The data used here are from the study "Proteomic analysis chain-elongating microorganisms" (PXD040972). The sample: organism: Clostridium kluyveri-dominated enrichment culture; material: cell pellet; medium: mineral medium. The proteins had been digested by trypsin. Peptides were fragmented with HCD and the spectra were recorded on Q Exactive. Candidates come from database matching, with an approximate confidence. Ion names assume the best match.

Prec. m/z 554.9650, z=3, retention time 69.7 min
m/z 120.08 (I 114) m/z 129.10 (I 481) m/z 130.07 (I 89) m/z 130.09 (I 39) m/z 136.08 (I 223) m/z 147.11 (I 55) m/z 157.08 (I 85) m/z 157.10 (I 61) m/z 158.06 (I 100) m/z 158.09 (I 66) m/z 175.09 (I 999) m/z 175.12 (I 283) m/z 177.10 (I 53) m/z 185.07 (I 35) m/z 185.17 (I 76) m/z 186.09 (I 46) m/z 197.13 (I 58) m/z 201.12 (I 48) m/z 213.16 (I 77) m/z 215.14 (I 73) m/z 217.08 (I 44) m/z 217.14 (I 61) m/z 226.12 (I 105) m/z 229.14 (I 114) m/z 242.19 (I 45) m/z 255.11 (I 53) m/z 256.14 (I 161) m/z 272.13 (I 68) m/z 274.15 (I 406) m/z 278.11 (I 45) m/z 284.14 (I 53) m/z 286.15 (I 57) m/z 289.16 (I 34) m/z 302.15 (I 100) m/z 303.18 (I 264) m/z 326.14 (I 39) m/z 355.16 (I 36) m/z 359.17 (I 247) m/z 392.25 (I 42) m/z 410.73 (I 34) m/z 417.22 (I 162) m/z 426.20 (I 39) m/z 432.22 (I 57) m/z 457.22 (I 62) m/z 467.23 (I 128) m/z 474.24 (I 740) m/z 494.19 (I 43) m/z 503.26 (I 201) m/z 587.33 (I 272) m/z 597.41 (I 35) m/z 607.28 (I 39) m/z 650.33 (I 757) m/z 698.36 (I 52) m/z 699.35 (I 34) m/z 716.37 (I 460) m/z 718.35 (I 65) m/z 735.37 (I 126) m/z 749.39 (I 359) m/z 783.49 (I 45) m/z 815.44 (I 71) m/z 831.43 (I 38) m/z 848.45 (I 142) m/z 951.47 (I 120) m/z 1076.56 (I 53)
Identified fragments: 175.12 y(1) +R; 289.16 y(2) +N; 417.22 y(4) +GA; 474.24 y(5) +G; 587.33 y(6) +L; 716.37 y(7) +E; 815.44 y(8) +V; 242.19 b(2) +LK; 735.37 b(6); 848.45 b(7) +L; 1076.56 b(9) +VE; 158.09 y(1)-NH3; 272.13 y(2)-NH3; 457.22 y(5)-NH3; 698.36 y(7)-H2O; 699.35 y(7)-NH3; 718.35 b(6)-NH3; 831.43 b(7)-NH3; 186.09 int. GGA; 494.19 int. TDYN; 136.08 Y immonium
Interpretation: LKTDYNLVELGGANR [0.99]
Mods: none
Monoisotopic mass: 1661.8737 Da
Explained intensity: 34%
Observed mass: 1661.873 Da
Residues whose order the peaks leave open: L1-K2, T3-N6, G12-A13